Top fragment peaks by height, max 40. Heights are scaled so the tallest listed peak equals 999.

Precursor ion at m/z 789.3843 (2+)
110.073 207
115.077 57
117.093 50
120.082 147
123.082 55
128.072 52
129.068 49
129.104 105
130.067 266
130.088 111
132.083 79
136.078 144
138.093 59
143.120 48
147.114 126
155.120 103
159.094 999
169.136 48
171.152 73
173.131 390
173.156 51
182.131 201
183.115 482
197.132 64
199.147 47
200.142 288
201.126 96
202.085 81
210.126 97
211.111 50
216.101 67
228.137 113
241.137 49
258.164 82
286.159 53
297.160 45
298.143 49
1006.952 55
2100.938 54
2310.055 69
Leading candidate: none found
Neutral mass: 1576.754 Da

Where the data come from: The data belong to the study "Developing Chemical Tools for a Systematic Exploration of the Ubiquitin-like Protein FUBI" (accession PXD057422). This one is from Homo sapiens. The digest was prepared with trypsin. The instrument used was Orbitrap Exploris 480. Peaks come from MaxQuant's processed lists, in which most multiply charged fragments are given as 1+.